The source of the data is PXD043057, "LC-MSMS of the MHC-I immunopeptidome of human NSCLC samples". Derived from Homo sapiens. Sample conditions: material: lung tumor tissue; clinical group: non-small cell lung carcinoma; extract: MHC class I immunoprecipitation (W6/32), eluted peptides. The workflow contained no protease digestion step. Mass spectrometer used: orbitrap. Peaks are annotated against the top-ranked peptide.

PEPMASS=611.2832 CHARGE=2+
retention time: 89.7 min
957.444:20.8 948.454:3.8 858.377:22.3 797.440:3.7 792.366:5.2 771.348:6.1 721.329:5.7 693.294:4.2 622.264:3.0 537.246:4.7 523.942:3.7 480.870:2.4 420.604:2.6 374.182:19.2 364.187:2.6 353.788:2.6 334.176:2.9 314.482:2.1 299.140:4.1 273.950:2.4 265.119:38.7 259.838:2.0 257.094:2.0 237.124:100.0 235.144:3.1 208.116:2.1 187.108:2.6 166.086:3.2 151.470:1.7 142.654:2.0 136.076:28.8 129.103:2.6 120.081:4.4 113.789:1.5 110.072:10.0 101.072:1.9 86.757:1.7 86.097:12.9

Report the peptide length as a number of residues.
It has 10 residues.

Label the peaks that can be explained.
[(166.086, "y1 +F"), (237.124, "y2 +A"), (374.182, "y3 +H"), (537.246, "y4 +Y"), (771.348, "y6 +SF"), (858.377, "y7 +S"), (957.444, "y8 +V"), (265.119, "b2 +TY"), (364.187, "b3 +V"), (187.108, "int. VS"), (110.072, "imm. H"), (120.081, "imm. F"), (136.076, "imm. Y")]

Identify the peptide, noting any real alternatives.
TYVSSFYHAF
Certainty: very strong, 99%

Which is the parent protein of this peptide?
Alpha-actinin-1 (ACTN1, P12814), residues 240 to 249; it is shared, with other genes numbering 1.

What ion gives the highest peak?
m/z 237.124 is y2: the last 2 residues (AF), charge 1+.

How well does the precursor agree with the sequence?
Error +1.3 ppm vs. calculated m/z 611.2824.